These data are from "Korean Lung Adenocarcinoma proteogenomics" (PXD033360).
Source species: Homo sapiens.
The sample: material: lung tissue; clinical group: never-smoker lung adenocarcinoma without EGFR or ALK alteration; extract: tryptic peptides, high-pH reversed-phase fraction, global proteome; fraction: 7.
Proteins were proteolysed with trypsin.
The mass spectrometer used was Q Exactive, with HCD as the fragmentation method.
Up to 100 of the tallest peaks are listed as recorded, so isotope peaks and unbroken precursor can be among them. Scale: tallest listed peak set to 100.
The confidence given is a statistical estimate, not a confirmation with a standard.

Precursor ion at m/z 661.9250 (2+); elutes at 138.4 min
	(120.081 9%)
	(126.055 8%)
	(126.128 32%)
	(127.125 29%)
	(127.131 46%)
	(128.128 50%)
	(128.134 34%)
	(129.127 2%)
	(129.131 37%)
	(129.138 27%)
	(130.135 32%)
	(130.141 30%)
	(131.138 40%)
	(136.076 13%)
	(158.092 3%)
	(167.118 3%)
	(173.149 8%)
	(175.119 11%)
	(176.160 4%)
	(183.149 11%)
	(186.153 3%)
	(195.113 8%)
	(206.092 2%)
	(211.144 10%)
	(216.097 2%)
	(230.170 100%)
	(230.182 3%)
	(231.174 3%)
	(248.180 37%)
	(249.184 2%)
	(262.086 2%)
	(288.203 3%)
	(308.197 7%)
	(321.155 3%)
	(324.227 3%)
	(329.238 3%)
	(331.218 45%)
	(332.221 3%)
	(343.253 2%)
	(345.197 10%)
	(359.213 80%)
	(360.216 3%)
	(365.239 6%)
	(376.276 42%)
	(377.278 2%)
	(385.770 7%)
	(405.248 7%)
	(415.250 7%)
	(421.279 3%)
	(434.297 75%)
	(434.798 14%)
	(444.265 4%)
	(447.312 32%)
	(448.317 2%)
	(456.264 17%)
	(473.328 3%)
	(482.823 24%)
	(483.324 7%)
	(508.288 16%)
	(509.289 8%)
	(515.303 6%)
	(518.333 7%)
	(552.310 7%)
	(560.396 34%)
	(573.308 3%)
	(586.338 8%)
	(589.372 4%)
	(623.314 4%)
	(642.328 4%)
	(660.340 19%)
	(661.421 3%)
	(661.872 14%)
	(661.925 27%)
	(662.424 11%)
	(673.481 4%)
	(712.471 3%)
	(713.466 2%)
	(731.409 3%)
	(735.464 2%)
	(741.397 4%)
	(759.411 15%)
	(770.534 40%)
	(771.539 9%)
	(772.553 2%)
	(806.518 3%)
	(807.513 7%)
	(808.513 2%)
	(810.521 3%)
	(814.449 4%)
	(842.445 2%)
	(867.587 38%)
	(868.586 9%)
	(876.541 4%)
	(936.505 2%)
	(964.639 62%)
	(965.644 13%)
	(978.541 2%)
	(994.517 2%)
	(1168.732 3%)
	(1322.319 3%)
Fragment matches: y1 +K(tmt) at 376.276, y2 +A at 447.312, y3 +L at 560.396, y4 +L at 673.481, y5 +P at 770.534, y5²⁺ at 385.770, y6 +P at 867.587, y6²⁺ at 434.297, y7 +P at 964.639, y7²⁺ at 482.823, b1 +(tmt)-E at 359.213, b2 +P at 456.264, b6 at 876.541, a1 at 331.218, p²⁺ at 661.925, int PP-CO at 167.118, int PL-CO at 183.149, int PP at 195.113, int PL at 211.144, int PPL at 308.197, int PLL at 324.227, int PPPL at 405.248, int PPLL at 421.279, int PPPLL at 518.333, int PPPLLA at 589.372, cleaved tag at 230.170, tag reporter at 126.128, tag reporter at 127.125, tag reporter at 127.131, tag reporter at 128.128, tag reporter at 128.134, tag reporter at 129.127, tag reporter at 129.131, tag reporter at 129.138, tag reporter at 130.135, tag reporter at 130.141, tag reporter at 131.138, cleaved tag isotope at 231.174, a1 isotope at 332.221, b1 isotope at 360.216, y1 isotope at 377.278, y6²⁺ isotope at 434.798, y2 isotope at 448.317, y7²⁺ isotope at 483.324, p²⁺ isotope at 662.424, y5 isotope at 771.539, y6 isotope at 868.586, y7 isotope at 965.644
Ranking:
1. (tmt)-EPPPLLAK(tmt) [secure]
PTMs: a TMT 6/10/11-plex tag on the N-terminus and a TMT 6/10/11-plex tag on K8
Chemical formula: C57[13C]8H109N11[15N]2O15
Monoisotopic mass: 1321.8375 Da
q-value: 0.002
From protein: Palladin (PALLD, Q8WX93)
Location: 645-652
Species: Homo sapiens
Observed mass: 1321.835 Da